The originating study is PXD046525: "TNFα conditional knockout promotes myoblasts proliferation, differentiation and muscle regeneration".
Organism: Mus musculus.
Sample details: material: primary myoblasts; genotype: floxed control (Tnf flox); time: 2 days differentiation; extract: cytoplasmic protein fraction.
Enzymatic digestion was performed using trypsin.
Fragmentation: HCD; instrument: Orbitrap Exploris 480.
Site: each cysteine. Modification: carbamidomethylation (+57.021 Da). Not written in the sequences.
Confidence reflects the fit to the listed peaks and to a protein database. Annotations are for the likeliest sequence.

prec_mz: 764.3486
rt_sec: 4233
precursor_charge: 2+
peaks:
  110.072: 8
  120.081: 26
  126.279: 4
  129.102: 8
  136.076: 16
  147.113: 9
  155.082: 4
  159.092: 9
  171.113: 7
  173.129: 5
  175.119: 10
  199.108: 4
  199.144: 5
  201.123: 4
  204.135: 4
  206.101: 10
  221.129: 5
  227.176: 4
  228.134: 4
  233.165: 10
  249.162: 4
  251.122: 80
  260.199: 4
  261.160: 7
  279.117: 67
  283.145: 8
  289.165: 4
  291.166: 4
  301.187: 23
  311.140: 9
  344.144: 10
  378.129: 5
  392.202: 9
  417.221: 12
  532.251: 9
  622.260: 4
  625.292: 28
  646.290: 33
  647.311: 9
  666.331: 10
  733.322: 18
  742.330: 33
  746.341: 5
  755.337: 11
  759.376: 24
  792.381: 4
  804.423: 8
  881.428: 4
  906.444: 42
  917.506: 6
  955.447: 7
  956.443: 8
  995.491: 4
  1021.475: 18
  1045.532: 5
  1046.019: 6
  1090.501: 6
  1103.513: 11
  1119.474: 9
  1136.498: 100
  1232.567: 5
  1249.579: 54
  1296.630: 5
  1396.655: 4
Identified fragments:
| m/z | ion |
|---|---|
| 1136.498 | y9 |
| 251.122 | a2 |
| 279.117 | b2 |
| 1249.579 | y10 |
| 906.444 | y7 |
| 646.290 | y5 |
| 625.292 | y10²⁺ |
| 120.081 | imm F |
| 759.376 | y6 |
| 1021.475 | y8 |
| 417.221 | y3 |
| 755.337 | parent-H2O²⁺ |
| 344.144 | internal LN(+0.98)D |
| 233.165 | internal FL-CO |
| 175.119 | y1 |
| 392.202 | b3 |
| 1119.474 | y9-NH3 |
| 532.251 | y4 |
| 261.160 | internal FL |
| 1232.567 | y10-NH3 |
| 378.129 | internal N(+0.98)DF |
| 289.165 | y2 |
| 228.134 | internal LN |
| 1396.655 | y11 |
| 622.260 | b5 |
Peptide call: MFLN(+0.98)DFLNDQNR
ID confidence: near certain
Mass error: +0.2 ppm; Protein: Hydroxymethylglutaryl-CoA synthase, cytoplasmic (Hmgcs1, Q8JZK9); Residues: 278-289; Precursor neutral mass: 1526.683 Da